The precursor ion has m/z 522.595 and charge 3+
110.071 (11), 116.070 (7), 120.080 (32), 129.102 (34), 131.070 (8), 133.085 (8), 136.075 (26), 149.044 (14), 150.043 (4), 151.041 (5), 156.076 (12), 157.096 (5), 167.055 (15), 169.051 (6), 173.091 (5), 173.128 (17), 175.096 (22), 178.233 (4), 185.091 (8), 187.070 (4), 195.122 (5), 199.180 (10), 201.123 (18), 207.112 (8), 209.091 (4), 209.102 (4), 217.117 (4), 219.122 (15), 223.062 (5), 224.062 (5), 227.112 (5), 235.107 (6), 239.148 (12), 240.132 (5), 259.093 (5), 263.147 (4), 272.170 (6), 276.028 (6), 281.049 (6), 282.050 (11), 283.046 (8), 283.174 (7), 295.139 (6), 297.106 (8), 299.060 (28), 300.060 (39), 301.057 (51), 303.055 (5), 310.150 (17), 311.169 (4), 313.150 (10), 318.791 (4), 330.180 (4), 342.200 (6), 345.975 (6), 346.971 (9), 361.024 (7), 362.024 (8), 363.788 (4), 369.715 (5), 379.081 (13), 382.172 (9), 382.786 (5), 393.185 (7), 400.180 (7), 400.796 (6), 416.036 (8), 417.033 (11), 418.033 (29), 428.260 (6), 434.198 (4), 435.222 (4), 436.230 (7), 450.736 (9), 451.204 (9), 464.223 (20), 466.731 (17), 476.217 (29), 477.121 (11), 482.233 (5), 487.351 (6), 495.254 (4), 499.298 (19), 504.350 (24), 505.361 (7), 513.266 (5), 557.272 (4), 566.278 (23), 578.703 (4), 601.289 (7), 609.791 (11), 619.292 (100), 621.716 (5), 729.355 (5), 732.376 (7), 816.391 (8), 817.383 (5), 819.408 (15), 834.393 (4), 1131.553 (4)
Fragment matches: 156.076 y1+, 227.112 y2+, 451.204 y4+, 619.292 y6+, 310.150 y6++, 732.376 y7+, 819.408 y8+, 1131.553 y11+, 566.278 y11++, 609.791 y12++, 201.123 b2+, 435.222 b4+, 834.393 b8+, 209.102 y2-H2O+, 557.272 y11-H2O++, 330.180 b3-H2O+, 729.355 b7-H2O+, 816.391 b8-H2O+, 173.128 a2+, 295.139 PSQ-H2O internal, 313.150 PSQ internal, 393.185 PASH internal, 400.180 SPSQ internal, 464.223 PASHA internal, 513.266 PSQSL internal, 110.071 imm H, 120.080 imm F
Best hit: LSFSPSQSLPASHAH (99%)
Mods: none
Monoisotopic mass: 1564.7634 Da
Protein match: Alpha-2-macroglobulin (A2M, P01023)
Protein's organism: Homo sapiens
Residues whose order the peaks leave open: L1-S2, P5-Q7, P10-A11, S12-H13

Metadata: Material from Homo sapiens was analysed. Sample details: material: tumor tissue; clinical group: clear cell renal cell carcinoma; extract: HLA class II peptides (Tü39 and L243 immunoprecipitation). Digestion: none; peptides measured without protease treatment. Instrument = LTQ Orbitrap; fragmentation = HCD.